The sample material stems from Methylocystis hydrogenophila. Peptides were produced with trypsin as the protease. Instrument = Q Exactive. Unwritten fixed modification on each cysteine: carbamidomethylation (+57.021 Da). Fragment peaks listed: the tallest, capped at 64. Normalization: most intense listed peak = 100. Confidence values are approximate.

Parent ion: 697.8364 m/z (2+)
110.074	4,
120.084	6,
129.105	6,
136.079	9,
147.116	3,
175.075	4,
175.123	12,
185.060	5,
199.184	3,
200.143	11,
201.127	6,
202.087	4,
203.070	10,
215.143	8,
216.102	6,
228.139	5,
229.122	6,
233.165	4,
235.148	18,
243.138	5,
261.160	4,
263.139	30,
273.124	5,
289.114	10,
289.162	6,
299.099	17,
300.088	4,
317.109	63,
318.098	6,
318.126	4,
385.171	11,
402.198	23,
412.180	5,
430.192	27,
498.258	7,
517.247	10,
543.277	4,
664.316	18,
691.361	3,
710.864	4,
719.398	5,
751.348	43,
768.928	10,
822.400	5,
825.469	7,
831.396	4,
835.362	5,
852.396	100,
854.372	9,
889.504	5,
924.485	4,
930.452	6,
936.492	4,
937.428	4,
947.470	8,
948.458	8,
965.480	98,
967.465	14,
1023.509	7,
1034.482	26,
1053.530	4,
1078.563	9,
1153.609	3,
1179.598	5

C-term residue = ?
That is arginine (R).

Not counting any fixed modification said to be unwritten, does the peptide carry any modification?
No reportable modification.

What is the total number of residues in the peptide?
It has 12 residues.

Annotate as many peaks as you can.
ion	m/z
y2 +NR	289.162
y4 +NN	517.247
y5 +F	664.316
y6 +S	751.348
y7 +T	852.396
y8 +L	965.480
y9 +I	1078.563
b3 +DSN	317.109
b4 +I	430.192
b5 +L	543.277
y7-NH3	835.362
y8-H2O	947.470
y8-NH3	948.458
b3-H2O	299.099
b4-H2O	412.180
a3	289.114
a4	402.198

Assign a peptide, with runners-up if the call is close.
DSNILTSFNNNR (prob. 0.99)

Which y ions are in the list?
y2, y4, y5, y6, y7, y8 and y9.

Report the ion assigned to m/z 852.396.
The ion y7 accounts for m/z 852.396: the last 7 residues (TSFNNNR), charge 1+.

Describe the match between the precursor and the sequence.
By calculation the m/z is 697.8366, which means an error of -0.3 ppm.

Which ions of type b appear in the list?
b3, b4 and b5.